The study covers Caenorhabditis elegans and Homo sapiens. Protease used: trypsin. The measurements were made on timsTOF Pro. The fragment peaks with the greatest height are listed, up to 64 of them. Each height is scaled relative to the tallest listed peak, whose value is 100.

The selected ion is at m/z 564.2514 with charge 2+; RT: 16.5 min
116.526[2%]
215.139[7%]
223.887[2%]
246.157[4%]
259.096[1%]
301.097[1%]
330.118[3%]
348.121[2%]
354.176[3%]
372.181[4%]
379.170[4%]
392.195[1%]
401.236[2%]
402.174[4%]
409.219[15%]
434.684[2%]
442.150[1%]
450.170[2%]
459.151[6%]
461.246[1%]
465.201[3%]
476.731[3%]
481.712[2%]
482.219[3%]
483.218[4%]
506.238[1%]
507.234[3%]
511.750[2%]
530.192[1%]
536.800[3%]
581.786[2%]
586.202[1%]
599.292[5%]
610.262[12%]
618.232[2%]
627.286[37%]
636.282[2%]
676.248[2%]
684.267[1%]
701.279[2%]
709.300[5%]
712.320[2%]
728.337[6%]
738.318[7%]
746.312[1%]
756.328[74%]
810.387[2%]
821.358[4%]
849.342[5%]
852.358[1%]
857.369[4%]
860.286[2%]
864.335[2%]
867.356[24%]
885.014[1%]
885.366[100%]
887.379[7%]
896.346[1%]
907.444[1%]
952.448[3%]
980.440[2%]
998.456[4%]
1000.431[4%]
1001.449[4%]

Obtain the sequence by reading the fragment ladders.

The 2+ precursor at m/z 564.2514 corresponds to a neutral mass of 1126.488 Da.

With water plus a proton (19.018) as the starting point, the y ladder from the C-terminus reads:
y2 246.157: +227.139 = perhaps A + R, or L/I + N, or Q + V (order unknown)
y3 409.219: +163.062 = Y
y ion 627.286: +218.067 = perhaps A + M(+15.99), or M + S (order unknown)
y ion 756.328: +129.042 = E
y ion 885.366: +129.038 = E
y ion 998.456: +113.090 = L/I
From the last y ion up to MH+: 129.04 = E

Partial sequence: ELEE<218.067>Y<227.139>. L is written for L/I.

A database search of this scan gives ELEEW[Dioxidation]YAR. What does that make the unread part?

The gap of 218.067 is W[Dioxidation], calculated 218.069.
The gap of 227.139 is AR, calculated 227.138.
Total: 1126.493 Da calculated, 1126.488 Da from the precursor.

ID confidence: high
Fragment assignments: a2 = 215.139, y2 = 246.157, internal-EW[Dioxidation] = 348.121, b3 = 372.181, y3-NH3 = 392.195, y3 = 409.219, y6-NH3 2+ = 434.684, y4-NH3 = 610.262, y4 = 627.286, b5-H2O = 701.279, y5-H2O = 738.318, y5 = 756.328, b6-H2O = 864.335, y6-H2O = 867.356, y6 = 885.366, y7-H2O = 980.440, y7 = 998.456